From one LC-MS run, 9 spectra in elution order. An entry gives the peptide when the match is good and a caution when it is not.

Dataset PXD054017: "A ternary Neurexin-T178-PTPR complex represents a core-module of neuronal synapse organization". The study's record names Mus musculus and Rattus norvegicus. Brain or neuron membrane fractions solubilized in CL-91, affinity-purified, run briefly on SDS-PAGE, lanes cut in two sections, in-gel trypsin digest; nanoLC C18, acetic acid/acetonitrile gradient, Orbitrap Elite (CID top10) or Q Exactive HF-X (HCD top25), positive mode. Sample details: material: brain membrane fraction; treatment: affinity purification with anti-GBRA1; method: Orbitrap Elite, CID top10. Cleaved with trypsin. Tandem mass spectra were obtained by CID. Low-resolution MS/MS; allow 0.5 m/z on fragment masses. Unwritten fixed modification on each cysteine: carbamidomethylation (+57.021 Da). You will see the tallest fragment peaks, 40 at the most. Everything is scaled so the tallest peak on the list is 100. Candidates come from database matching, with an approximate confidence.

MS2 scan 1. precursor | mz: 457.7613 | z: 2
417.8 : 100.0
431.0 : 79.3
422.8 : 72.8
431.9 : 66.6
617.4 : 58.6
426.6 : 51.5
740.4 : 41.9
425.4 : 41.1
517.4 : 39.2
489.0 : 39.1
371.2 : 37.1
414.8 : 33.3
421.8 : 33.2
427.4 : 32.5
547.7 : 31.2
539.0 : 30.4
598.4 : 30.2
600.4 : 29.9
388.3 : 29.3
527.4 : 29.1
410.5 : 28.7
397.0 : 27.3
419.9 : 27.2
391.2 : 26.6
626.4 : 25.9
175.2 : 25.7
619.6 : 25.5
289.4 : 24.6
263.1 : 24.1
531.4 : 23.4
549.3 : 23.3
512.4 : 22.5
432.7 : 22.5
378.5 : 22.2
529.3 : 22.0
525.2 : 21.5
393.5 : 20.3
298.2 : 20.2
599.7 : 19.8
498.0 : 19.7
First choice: [+27.9949]-IRQTVNR
Certainty: 85%
Backbone bonds with an ion: 4 of 6
Fragment annotation: y1 (175.2), y3 (388.3), y5 (617.4), b2 (298.2), b4 (527.4), b5 (626.4), b6 (740.4), y5-NH3 (600.4)

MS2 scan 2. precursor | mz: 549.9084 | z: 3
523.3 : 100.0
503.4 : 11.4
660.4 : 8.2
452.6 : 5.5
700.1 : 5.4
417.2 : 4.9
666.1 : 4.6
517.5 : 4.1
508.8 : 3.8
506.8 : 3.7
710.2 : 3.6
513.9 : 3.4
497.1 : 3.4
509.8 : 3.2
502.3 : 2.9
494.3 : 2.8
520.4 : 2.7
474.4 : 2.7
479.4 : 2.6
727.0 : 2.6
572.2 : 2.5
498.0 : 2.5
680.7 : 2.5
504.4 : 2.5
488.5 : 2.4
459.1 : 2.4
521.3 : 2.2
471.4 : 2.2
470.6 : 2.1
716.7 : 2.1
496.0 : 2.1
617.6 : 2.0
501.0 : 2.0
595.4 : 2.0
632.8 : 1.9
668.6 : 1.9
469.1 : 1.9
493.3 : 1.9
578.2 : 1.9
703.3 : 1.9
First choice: S[+79.9663]KYLATASTM[+15.9949]DHAR
Certainty: 55%
Next best: SKY[+79.9663]LATASTM[+15.9949]DHAR, 40%
The doubt is over which residue is modified.
Fragment annotation under the best match: y9++ (503.4), b3 (459.1), b4 (572.2), b4-H3PO4 (474.4)

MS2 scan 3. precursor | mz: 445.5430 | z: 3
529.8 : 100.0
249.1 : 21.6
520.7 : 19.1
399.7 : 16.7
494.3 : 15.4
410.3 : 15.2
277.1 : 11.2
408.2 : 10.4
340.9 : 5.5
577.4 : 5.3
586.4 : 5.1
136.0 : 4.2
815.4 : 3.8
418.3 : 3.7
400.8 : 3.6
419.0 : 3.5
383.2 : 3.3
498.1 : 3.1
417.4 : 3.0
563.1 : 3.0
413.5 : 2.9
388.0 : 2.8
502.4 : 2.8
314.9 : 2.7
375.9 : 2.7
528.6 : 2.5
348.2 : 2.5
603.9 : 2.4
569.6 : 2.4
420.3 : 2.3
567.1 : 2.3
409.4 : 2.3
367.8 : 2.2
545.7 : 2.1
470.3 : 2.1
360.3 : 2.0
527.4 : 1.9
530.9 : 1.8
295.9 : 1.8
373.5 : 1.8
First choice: YLATAS[-18.0106]TM[+15.9949]DHAR
Certainty: 55%
Next best: YLATAST[-18.0106]M[+15.9949]DHAR, 15%; YLAT[-18.0106]ASTM[+15.9949]DHAR, 10%
The doubt is over which residue is modified.
Fragment annotation under the best match: y3 (383.2), y7 (815.4), y7++ (408.2), y9++ (494.3), y10++ (529.8), y11++ (586.4), b2 (277.1), b3 (348.2), y10-H2O++ (520.7), b8-H2O++ (410.3), a2 (249.1)

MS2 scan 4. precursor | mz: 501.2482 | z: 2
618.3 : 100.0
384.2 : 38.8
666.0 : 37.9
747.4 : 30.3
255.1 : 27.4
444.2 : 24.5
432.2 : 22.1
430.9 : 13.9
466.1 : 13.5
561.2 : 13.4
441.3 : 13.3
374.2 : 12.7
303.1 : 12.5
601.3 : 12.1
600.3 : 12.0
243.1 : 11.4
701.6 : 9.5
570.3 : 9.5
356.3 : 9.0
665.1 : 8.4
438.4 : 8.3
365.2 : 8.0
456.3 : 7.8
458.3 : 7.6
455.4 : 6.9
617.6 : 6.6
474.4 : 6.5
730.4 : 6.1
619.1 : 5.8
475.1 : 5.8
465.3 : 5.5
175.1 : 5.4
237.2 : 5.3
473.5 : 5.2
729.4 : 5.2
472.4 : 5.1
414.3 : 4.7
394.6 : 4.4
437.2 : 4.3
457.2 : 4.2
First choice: [+27.9949]-LLEGEEQR
Certainty: 90%
Backbone bonds with an ion: 7 of 7
Fragment annotation: y1 (175.1), y2 (303.1), y3 (432.2), y4 (561.2), y5 (618.3), y6 (747.4), y6++ (374.2), y7++ (430.9), b2 (255.1), b3 (384.2), b4 (441.3), b5 (570.3), y5-H2O (600.3), y5-NH3 (601.3), y6-H2O (729.4), y6-H2O++ (365.2), b2-H2O (237.2), a3 (356.3)

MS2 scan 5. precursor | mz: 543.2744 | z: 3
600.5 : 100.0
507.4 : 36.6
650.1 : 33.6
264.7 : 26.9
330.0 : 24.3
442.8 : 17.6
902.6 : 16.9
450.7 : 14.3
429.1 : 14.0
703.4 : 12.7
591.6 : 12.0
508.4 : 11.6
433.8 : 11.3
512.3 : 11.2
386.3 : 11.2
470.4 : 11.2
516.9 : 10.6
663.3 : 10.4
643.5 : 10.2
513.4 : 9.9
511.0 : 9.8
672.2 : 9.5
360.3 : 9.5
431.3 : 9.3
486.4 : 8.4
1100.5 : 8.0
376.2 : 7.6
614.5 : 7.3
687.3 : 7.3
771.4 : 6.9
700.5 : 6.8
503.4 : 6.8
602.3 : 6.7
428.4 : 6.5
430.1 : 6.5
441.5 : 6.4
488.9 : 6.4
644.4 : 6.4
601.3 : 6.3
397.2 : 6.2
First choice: [+27.9949]-GDEVWIEKDPAKGR
Certainty: 85%
Backbone bonds with an ion: 9 of 13
Fragment annotation: y3 (360.3), y4 (431.3), y5++ (264.7), y6 (643.5), y7 (771.4), y7++ (386.3), y8++ (450.7), y9++ (507.4), y10++ (600.5), y11++ (650.1), y11+++ (433.8), b3 (330.0), b4 (429.1), b9 (1100.5), y10-H2O++ (591.6)

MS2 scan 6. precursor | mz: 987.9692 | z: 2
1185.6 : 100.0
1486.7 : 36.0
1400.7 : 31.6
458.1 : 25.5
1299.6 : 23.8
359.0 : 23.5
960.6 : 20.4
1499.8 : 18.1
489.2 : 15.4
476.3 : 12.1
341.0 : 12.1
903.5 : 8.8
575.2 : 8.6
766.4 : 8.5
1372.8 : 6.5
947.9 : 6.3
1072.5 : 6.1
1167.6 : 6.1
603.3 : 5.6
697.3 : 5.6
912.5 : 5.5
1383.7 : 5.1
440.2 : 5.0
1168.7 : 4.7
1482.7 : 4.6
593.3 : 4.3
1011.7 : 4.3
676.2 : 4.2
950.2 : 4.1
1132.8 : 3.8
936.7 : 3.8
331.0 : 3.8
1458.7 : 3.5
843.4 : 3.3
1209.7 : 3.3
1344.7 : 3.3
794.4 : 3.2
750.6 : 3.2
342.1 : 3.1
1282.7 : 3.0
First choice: [+27.9949]-FNSVVTNPQGHYNPSTGK
Certainty: 80%
Fragment annotation: y5 (489.2), y6 (603.3), y7 (766.4), y8 (903.5), y9 (960.6), y11 (1185.6), y11++ (593.3), y12 (1299.6), y13 (1400.7), y14 (1499.8), y14++ (750.6), y16++ (843.4), b4 (476.3), b5 (575.2), b6 (676.2), b10 (1072.5), b11 (1209.7), b12 (1372.8), b13 (1486.7), y11-H2O (1167.6), y12-NH3 (1282.7), y13-NH3 (1383.7), y14-NH3 (1482.7), b4-H2O (458.1), a12 (1344.7), a13 (1458.7), y11-H2O iso1 (1168.7)

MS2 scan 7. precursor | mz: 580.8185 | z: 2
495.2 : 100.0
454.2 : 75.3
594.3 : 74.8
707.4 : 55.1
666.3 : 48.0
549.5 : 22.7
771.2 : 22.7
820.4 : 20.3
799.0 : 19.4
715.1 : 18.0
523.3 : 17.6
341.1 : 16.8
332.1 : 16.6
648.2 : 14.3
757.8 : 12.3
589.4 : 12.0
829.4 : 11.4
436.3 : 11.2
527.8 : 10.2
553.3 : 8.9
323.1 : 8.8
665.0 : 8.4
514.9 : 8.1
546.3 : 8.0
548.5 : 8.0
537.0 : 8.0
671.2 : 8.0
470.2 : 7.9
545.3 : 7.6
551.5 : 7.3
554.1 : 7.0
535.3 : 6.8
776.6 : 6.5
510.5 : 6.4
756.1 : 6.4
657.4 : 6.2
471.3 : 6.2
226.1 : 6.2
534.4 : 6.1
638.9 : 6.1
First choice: [+27.9949]-SPQLLVYNAK
Certainty: 60%
Next best: S[+27.9949]PQLLVYNAK, 30%
The doubt is over which residue is modified.
Fragment annotation under the best match: y3 (332.1), y4 (495.2), y5 (594.3), y6 (707.4), y7 (820.4), y9++ (523.3), b3 (341.1), b4 (454.2), b6 (666.3), b7 (829.4), b3-H2O (323.1), b4-H2O (436.3)

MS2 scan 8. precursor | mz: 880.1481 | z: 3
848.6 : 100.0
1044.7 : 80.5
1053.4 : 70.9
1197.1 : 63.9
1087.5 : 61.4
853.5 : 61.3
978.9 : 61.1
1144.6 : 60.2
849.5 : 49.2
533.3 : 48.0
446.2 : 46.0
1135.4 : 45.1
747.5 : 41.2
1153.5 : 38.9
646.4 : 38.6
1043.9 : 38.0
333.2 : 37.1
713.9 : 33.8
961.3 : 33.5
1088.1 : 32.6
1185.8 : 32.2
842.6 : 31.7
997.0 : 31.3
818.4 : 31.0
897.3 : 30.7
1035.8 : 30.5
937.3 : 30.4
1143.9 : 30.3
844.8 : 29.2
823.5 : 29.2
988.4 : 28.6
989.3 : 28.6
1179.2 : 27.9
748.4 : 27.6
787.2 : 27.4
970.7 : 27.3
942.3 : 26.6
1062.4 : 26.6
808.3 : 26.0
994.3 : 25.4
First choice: ESVPARTVFGVTTVLTMTTLSISAR as its M+1 isotope
Certainty: 90%
Backbone bonds with an ion: 7 of 24
Fragment annotation: y3 (333.2), y4 (446.2), y5 (533.3), y6 (646.4), y7 (747.5), y8 (848.6), b20++ (1053.4), b22++ (1153.5), b23++ (1197.1), b8-NH3 (823.5), y8 iso1 (849.5)

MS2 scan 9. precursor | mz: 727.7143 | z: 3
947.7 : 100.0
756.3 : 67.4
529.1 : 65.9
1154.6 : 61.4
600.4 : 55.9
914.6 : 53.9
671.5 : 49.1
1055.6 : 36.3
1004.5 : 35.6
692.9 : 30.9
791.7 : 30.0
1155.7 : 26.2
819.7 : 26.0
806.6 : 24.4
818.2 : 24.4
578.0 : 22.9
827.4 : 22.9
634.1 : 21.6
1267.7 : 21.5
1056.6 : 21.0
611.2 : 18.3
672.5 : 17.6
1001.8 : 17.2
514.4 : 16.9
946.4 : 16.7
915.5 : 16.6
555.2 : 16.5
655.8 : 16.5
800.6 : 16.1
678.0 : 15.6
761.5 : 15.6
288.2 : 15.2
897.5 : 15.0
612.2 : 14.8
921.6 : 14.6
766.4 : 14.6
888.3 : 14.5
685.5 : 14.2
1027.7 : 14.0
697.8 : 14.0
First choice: [+27.9949]-HILGFDTGDAVLNEAAQILR
Certainty: 25%
Next best: HILGFDT[+27.9949]GDAVLNEAAQILR, 5%
The doubt is over which residue is modified.
Fragment annotation under the best match: y2 (288.2), y5 (600.4), y6 (671.5), y7 (800.6), y8 (914.6), y9 (1027.7), y9++ (514.4), y13++ (685.5), b10 (1055.6), b11 (1154.6), b11++ (578.0), b12 (1267.7), b14++ (756.3), b15++ (791.7), b16++ (827.4), b18++ (947.7), y8-NH3 (897.5), b16-H2O++ (818.2), y6 iso1 (672.5), y8 iso1 (915.5), b10 iso1 (1056.6), b11 iso1 (1155.7)